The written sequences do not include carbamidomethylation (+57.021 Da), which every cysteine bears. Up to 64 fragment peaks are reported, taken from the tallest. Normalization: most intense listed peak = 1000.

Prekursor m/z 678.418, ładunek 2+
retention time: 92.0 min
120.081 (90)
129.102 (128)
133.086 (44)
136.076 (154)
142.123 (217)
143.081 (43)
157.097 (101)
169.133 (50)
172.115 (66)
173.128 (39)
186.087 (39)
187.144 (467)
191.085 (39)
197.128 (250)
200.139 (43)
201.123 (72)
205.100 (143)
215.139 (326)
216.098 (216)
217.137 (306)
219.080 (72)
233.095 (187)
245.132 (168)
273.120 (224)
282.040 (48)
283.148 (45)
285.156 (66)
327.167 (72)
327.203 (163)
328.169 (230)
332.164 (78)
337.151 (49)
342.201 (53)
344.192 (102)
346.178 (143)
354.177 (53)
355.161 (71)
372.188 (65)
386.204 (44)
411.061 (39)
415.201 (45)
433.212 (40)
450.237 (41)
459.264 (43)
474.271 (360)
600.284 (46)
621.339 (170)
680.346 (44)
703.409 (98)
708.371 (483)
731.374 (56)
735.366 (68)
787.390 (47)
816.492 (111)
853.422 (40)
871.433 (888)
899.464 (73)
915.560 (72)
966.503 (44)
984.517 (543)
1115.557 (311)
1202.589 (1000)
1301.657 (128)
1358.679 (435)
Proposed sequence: LDIVVIGSVVVSR, 90%
Molecular formula: C61H110N16O18; Theoretical neutral mass: 1354.8184 Da; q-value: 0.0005; From protein: LD30155p (lost, Q9VN21); Protein positions: 158-170
Assigned peaks: 201.123 a2; 342.201 b3; 344.192 y3-NH3; 703.409 y7; 816.492 y8; 915.560 y9

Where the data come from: organism=Drosophila melanogaster. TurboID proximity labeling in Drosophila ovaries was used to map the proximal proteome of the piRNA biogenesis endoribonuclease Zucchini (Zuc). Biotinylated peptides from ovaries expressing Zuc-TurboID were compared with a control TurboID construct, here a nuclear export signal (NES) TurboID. Ovaries lysed in SDS, acetone precipitated, urea denatured, reduced, alkylated, trypsin digested; biotinylated peptides enriched on streptavidin beads and eluted with acetonitrile/TFA; label-free LC-MS/MS on Orbitrap Eclipse. Protease: trypsin. Instrument: Orbitrap Eclipse, HCD.